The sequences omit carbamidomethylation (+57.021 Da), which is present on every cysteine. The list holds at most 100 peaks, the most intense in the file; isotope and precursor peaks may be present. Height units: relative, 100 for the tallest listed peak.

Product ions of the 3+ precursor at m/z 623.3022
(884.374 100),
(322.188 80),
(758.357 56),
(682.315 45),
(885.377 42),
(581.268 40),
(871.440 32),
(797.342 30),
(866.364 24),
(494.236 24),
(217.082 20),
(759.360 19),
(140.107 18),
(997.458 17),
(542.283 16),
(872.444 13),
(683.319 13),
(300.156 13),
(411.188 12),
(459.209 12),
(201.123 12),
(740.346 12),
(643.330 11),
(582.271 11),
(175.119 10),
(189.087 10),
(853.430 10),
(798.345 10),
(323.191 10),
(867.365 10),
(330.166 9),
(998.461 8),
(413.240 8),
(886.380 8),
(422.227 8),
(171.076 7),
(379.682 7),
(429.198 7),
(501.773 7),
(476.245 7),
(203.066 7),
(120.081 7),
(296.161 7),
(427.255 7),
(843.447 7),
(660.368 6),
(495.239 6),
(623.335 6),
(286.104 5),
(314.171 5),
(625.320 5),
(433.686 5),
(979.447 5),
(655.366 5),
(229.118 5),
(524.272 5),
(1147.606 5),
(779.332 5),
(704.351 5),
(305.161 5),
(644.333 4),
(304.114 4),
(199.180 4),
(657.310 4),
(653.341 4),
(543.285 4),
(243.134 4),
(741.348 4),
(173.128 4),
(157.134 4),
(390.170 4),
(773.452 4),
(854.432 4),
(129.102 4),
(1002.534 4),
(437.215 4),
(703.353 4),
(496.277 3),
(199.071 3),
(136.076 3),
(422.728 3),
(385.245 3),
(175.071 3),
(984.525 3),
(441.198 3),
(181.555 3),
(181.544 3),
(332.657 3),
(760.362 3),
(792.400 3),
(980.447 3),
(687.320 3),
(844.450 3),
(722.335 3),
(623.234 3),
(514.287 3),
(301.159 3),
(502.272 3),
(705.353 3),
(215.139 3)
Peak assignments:
* 175.12 = y1
* 322.19 = y2
* 437.22 = y3
* 494.24 = y4
* 581.27 = y5
* 682.32 = y6
* 797.34 = y7
* 884.37 = y8
* 997.46 = y9
* 217.08 = b2
* 330.17 = b3
* 459.21 = b4
* 643.33 = b5
* 758.36 = b6
* 379.68 = b6++
* 871.44 = b7
* 984.53 = b8
* 305.16 = y2-NH3
* 332.66 = y6-H2O++
* 779.33 = y7-H2O
* 390.17 = y7-H2O++
* 866.36 = y8-H2O
* 433.69 = y8-H2O++
* 979.45 = y9-H2O
* 199.07 = b2-H2O
* 441.20 = b4-H2O
* 625.32 = b5-H2O
* 740.35 = b6-H2O
* 853.43 = b7-H2O
* 189.09 = a2
* 843.45 = a7
* 173.13 = internal-IS-CO
* 175.07 = internal-SD-CO
* 201.12 = internal-IS
* 203.07 = internal-SD
* 215.14 = internal-LE-CO
* 229.12 = internal-DL
* 243.13 = internal-LE
* 286.10 = internal-SDT-H2O
* 296.16 = internal-EK(prop)-H2O
* 300.16 = internal-K(prop)D
* 304.11 = internal-SDT
* 314.17 = internal-EK(prop)
* 411.19 = internal-EK(prop)D-H2O
* 413.24 = internal-K(prop)DI
* 427.26 = internal-LEK(prop)
* 429.20 = internal-EK(prop)D
* 542.28 = internal-DLEK(prop)
* 120.08 = Imm-F
* 301.16 = internal-K(prop)D iso1
* 323.19 = y2 iso1
* 495.24 = y4 iso1
* 543.29 = internal-DLEK(prop) iso1
* 582.27 = y5 iso1
* 644.33 = b5 iso1
* 683.32 = y6 iso1
* 741.35 = b6-H2O iso1
* 759.36 = b6 iso1
* 760.36 = b6 iso2
* 798.35 = y7 iso1
* 844.45 = a7 iso1
* 854.43 = b7-H2O iso1
* 867.37 = y8-H2O iso1
* 872.44 = b7 iso1
* 885.38 = y8 iso1
* 886.38 = y8 iso2
* 980.45 = y9-H2O iso1
* 998.46 = y9 iso1
Ranking:
- TDLEK(prop)DIISDTSGDFR, 0.90
PTMs: propionylation on K5; Elemental formula: C79H126N20O32; Calculated mass: 1866.8847 Da; Mass error: +0.0 ppm; Intensity explained: 86%; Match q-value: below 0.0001; Order not shown by the fragments: T1-D2

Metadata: Species listed for the study: Escherichia coli and Homo sapiens. Sample details: strain: A549; material: cells; treatment: no fixation; dose: 1 mM labeling reagent; time: 30 min labeling; medium: Ham's F-12K with 10% FBS. The protease used was trypsin. MS2 spectra: HCD, acquired on Orbitrap Eclipse.